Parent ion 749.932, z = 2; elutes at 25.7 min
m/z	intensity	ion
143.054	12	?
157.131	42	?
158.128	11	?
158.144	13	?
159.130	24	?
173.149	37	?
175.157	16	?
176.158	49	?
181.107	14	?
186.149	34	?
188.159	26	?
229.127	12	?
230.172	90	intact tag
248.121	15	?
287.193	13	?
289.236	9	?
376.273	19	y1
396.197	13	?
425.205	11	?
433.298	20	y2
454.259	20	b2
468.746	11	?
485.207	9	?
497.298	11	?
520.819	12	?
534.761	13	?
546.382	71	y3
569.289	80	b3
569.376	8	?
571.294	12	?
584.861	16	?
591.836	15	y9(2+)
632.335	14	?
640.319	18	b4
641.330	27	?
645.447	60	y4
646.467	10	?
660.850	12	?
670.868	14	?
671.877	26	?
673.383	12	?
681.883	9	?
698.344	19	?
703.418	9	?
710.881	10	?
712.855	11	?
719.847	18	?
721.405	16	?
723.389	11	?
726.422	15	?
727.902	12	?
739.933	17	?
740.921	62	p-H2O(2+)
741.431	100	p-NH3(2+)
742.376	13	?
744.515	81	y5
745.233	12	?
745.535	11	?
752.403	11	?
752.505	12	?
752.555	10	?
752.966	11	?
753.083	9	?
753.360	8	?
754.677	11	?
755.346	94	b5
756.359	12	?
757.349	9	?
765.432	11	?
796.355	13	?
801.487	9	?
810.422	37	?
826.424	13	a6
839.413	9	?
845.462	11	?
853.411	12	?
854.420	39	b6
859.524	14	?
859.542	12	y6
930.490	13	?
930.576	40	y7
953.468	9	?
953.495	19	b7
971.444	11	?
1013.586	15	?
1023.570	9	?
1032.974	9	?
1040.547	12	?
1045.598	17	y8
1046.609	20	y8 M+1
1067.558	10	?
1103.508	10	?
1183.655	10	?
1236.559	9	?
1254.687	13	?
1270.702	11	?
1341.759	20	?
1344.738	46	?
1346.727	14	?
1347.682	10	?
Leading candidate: [TMT6plex]-SHDADVVLGK[TMT6plex]
Confidence: very strong
Mods: a TMT 6/10/11-plex tag on the N-terminus and a TMT 6/10/11-plex tag on K10
Molecular formula: C60[13C]8H113N15[15N]2O20
Matched intensity: 43%
Backbone bonds with an ion: 9 of 9
Observed mass: 1497.849 Da
Stretches of unproven order: none

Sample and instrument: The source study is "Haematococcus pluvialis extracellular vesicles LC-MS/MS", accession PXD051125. Conditions of this sample: organism: Haematococcus pluvialis; material: extracellular vesicles from culture medium; treatment: high light (350 µmol/m2/s) and sodium acetate (45 mM) stress; extract: exosome protein extraction kit, tryptic peptides; method: TMT labelling, HPLC fractionation, LC-MS/MS. The digesting enzyme was trypsin.